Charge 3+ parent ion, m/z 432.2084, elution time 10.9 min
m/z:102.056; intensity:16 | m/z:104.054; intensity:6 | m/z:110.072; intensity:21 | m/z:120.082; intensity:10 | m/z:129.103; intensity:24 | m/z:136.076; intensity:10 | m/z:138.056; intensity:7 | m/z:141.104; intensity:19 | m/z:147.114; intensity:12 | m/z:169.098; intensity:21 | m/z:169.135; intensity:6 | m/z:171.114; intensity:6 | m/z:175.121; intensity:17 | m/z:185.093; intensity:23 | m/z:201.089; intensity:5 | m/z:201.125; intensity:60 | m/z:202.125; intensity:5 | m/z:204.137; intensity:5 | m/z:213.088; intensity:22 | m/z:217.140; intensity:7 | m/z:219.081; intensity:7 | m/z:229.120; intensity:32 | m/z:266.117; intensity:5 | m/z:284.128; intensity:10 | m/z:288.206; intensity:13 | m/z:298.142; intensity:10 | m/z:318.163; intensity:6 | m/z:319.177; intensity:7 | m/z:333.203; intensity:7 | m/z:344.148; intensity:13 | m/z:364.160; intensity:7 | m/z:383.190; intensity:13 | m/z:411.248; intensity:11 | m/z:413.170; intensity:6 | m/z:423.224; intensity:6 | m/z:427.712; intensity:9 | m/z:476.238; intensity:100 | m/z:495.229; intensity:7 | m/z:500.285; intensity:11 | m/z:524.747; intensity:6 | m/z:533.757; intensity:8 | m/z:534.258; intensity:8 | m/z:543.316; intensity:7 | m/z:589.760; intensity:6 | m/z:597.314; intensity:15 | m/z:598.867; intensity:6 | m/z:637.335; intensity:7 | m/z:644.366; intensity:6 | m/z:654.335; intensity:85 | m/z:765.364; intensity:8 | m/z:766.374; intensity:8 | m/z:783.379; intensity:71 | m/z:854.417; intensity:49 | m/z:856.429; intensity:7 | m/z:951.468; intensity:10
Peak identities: 175.121 y1 | 411.248 y3 | 597.314 y5 | 654.335 y6 | 783.379 y7 | 854.417 y8 | 427.712 y8(2+) | 951.468 y9 | 476.238 y9(2+) | 533.757 y10(2+) | 229.120 b2 | 344.148 b3 | 765.364 y7-H2O | 383.190 y7-H2O(2+) | 524.747 y10-H2O(2+) | 589.760 y11-NH3(2+) | 201.125 a2 | 141.104 internal-PA-CO | 169.098 internal-PA | 185.093 internal-DP-CO | 201.089 internal-AE | 213.088 internal-DP | 284.128 internal-DPA | 298.142 internal-PAE | 413.170 internal-EDPA | 102.056 Imm-E | 110.072 Imm-H | 534.258 y10(2+) isotope
Match: VEDPAEGGEHVR
Confidence: 99%
Mods: none
Explained intensity: 76%
Measured neutral mass: 1293.603 Da
Order taken from the database: V1-E2, G8-E9, H10-V11

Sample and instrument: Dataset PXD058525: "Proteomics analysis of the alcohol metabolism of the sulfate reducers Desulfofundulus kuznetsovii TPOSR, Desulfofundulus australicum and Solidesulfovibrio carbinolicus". Mid-exponential cells pelleted, sonicated, reduced (DTT), urea-denatured, acrylamide-alkylated, protein aggregation capture on magnetic beads, on-bead trypsin digestion, C8 cleanup; label-free nLC-MS/MS on Orbitrap Exploris 480. Conditions of this sample: material: cells; genotype: wild type; treatment: electron donor: methanol; dose: 20 mM; medium: sulfate basal medium with cobalt and vitamin B12; time: mid-exponential phase. Digest: trypsin. Data were collected with HCD fragmentation on Orbitrap Exploris 480.